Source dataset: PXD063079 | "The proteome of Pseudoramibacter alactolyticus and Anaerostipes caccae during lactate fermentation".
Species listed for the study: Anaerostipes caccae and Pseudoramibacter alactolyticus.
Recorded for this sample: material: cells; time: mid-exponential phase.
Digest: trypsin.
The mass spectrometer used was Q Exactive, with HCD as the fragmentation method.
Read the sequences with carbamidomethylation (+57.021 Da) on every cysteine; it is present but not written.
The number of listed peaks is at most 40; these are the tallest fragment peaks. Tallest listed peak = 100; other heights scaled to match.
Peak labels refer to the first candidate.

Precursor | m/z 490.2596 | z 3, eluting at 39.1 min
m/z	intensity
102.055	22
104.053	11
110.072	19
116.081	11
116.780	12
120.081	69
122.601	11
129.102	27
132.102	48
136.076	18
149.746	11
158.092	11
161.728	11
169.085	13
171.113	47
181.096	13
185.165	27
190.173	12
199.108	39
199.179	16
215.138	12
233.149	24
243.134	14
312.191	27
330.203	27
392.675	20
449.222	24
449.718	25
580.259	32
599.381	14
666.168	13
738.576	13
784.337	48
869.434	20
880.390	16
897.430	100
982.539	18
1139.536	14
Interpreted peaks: 132.102 = y1 | 233.149 = y2 | 330.203 = y3 | 580.259 = b5 | 784.337 = b7 | 392.675 = b7 2+ | 897.430 = b8 | 449.222 = b8 2+ | 215.138 = y2-H2O | 312.191 = y3-H2O | 880.390 = b8-NH3 | 869.434 = a8 | 171.113 = int GL | 181.096 = int PT-H2O | 199.108 = int PT | 243.134 = int IE | 102.055 = E immonium | 110.072 = H immonium | 120.081 = F immonium
Putative peptide: RHDGNFGLIEPTL (0.90)
Modifications: none
Error: +6.8 ppm
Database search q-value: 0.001
Protein's organism: Pseudoramibacter alactolyticus
Stretches of unproven order: R1-N5, F6-G7, I9-E10